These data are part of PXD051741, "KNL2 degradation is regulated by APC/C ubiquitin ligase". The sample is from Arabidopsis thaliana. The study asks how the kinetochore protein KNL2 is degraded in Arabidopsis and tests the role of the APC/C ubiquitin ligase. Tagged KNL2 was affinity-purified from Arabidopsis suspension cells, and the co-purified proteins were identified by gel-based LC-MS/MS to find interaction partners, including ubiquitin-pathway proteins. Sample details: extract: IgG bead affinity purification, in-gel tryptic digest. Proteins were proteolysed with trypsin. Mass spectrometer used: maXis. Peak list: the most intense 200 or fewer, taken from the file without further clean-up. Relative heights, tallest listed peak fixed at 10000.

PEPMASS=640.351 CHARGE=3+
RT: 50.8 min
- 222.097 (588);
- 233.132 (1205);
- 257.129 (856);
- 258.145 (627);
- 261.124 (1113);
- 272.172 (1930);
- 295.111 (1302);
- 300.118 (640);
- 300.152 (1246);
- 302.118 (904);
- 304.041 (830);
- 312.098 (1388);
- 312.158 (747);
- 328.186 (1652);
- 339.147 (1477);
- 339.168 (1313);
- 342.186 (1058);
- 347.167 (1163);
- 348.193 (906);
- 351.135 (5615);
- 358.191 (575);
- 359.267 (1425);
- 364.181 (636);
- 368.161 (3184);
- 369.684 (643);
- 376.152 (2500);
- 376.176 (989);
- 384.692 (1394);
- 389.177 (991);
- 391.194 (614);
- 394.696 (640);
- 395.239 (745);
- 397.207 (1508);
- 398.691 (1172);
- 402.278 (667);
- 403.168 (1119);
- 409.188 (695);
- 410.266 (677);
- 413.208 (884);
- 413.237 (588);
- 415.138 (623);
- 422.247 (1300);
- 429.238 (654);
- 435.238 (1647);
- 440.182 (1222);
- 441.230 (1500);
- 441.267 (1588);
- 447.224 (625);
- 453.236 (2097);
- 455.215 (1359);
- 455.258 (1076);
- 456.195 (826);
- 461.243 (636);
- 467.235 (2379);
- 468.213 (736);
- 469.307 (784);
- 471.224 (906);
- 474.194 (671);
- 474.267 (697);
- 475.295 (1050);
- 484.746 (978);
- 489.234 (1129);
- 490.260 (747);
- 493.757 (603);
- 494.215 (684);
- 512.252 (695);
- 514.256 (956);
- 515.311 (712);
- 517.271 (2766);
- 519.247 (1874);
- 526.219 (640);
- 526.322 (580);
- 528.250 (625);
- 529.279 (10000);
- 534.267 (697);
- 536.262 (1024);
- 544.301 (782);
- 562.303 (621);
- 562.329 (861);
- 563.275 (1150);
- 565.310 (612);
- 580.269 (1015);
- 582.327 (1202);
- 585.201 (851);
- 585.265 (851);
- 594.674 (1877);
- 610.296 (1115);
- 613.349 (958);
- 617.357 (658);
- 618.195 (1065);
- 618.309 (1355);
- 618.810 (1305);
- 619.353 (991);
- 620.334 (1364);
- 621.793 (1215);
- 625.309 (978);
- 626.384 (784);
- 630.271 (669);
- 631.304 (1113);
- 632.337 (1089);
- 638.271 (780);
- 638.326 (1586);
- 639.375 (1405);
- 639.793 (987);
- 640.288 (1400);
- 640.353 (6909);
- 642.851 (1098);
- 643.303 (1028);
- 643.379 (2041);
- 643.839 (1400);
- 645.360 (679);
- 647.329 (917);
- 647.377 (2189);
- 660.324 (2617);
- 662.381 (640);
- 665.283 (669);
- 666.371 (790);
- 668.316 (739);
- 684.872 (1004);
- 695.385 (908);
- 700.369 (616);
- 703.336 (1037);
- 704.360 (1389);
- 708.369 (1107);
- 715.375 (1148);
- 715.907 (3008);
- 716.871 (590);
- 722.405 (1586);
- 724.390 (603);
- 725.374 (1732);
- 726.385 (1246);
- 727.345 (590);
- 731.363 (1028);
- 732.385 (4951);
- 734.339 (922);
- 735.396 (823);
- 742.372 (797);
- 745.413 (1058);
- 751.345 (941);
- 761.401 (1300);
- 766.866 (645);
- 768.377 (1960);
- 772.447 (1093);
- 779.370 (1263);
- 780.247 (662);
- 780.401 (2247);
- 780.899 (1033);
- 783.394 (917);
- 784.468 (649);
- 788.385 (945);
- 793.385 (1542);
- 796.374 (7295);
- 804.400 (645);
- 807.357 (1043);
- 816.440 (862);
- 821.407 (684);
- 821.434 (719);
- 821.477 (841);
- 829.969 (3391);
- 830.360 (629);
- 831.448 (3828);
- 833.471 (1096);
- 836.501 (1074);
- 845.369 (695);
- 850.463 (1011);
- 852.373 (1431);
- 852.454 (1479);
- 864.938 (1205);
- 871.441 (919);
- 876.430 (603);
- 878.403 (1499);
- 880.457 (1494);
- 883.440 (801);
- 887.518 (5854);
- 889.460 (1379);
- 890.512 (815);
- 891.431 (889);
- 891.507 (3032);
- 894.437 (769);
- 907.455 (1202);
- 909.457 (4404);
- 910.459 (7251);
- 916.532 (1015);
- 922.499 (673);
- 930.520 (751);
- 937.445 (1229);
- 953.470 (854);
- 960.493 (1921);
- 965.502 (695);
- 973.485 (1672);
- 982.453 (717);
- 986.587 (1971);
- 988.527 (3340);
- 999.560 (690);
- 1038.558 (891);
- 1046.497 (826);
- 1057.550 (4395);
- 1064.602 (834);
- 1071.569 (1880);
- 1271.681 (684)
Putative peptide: M(+15.99)IDLHGLHVSEALQVLK (0.99)
Modified residues: oxidation on M1
Elemental formula: C85H143N23O25S
Calculated mass: 1918.0346 Da
Explained intensity: 15%
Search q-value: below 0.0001
Precursor neutral mass: 1918.031 Da
Identified fragments:
* 233.132 = a2
* 261.124 = b2
* 359.267 = y3
* 376.152 = b3
* 461.243 = a4
* 467.235 = b8^2
* 471.224 = b4-H2O
* 489.234 = b4
* 562.329 = y10^2
* 640.353 = precursor^3
* 647.377 = y12^2
* 660.324 = b12^2
* 715.907 = y13^2
* 716.871 = b13^2
* 772.447 = y14^2
* 821.434 = b15-H2O^2
* 829.969 = y15^2
* 887.518 = y8
* 986.587 = y9